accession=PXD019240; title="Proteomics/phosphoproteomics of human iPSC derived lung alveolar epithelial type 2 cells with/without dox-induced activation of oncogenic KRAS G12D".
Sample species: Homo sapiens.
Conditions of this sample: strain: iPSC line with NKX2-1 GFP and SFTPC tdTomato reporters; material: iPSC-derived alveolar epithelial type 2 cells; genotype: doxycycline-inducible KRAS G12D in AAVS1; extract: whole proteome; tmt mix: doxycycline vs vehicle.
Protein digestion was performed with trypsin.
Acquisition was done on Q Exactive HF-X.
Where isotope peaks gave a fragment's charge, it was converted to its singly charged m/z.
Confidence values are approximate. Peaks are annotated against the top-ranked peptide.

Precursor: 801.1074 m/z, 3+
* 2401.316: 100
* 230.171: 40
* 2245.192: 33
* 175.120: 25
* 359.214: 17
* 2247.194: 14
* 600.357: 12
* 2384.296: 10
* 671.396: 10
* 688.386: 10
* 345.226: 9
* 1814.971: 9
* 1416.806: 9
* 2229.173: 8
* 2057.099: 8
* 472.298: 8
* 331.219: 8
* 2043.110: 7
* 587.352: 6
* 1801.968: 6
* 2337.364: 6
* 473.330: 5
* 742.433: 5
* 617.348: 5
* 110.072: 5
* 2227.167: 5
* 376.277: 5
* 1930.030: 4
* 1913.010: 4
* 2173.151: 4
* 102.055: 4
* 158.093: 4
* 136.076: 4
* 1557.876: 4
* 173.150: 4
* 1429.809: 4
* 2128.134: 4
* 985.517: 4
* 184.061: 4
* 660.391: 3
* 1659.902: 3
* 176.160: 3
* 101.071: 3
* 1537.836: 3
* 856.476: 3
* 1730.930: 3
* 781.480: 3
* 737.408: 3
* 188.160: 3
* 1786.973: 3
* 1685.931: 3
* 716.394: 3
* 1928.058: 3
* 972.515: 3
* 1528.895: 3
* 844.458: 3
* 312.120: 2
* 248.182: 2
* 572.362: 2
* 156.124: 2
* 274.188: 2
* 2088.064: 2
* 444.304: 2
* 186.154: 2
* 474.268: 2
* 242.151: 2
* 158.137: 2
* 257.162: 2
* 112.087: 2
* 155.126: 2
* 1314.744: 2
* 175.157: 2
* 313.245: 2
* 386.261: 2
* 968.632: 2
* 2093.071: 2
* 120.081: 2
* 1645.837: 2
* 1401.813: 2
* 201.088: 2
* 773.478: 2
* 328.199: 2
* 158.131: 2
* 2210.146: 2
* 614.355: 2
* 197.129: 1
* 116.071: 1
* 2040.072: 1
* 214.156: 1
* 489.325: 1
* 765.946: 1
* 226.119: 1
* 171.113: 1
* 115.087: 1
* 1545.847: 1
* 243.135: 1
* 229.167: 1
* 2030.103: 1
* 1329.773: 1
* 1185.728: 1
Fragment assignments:
ion	m/z
y1	175.120
y2	274.188
y3	345.226
y4	474.268
y5	587.352
y6	716.394
y7	844.458
y8	972.515
y9	1329.773
y10	1416.806
y11	1545.847
y12	1659.902
y13	1730.930
y14	1801.968
y15	1930.030
y16	2043.110
b1	359.214
b2	472.298
b3	600.357
b4	671.396
b5	742.433
b6	856.476
b7	985.517
b9	1429.809
b10	1557.876
b11	1685.931
b12	1814.971
b13	1928.058
b14	2057.099
b15	2128.134
y1-NH3	158.093
y2-NH3	257.162
y3-NH3	328.199
y15-NH3	1913.010
b14-NH3	2040.072
a1	331.219
a2	444.304
a3	572.362
a9	1401.813
a12	1786.973
p	2401.316
int NESK[+229.1629]	688.386
immonium Q	101.071
immonium E	102.055
immonium R-NH3	112.087
intact tag	230.171
Ranked matches: {"[+229.1629]-ELQAANESK[+229.1629]QQELEAVR": 0.99}
Modified residues: a TMT 6/10/11-plex tag on the N-terminus and a TMT 6/10/11-plex tag on K9
Chemical formula: C96[13C]8H175N27[15N]2O35
Theoretical neutral mass: 2400.3014 Da
Error: -0.4 ppm
Bond coverage: 16 of 16
Source protein: Switch-associated protein 70 (SWAP70, Q9UH65)